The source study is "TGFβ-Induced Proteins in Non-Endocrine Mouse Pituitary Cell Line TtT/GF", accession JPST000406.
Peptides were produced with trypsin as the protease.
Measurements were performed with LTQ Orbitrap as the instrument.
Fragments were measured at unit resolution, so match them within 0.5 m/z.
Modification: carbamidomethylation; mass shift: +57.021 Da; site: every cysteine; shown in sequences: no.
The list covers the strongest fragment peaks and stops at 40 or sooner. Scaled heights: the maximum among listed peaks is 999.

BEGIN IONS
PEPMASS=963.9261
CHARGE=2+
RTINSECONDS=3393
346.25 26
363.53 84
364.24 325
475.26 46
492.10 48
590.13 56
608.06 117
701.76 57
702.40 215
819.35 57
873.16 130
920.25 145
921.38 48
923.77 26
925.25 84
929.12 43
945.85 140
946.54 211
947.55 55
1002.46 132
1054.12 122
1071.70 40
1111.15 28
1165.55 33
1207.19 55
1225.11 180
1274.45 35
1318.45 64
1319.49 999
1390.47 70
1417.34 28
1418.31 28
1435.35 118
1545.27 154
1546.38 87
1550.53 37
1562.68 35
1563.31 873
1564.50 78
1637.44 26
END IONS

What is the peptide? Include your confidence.
  CESCAPGYEGNPIQPGGK[+6.0201] [99%]

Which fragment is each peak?
y4 (364.24), y5-NH3 (475.26), y5 (492.10), b5-H2O (590.13), b5 (608.06), y7 (702.40), y16^2+ (819.35), y9 (873.16), b8 (925.25), y10 (1002.46), b9 (1054.12), b10 (1111.15), y11 (1165.55), b11-H2O (1207.19), b11 (1225.11), y13 (1319.49), y14 (1390.47), b13-H2O (1417.34), b13-NH3 (1418.31), b13 (1435.35), b14-H2O (1545.27), y15 (1550.53), b14 (1563.31), b14 isotope (1564.50), y16 (1637.44)

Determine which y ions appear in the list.
y4, y5, y7, y9, y10, y11, y13, y14, y15 and y16.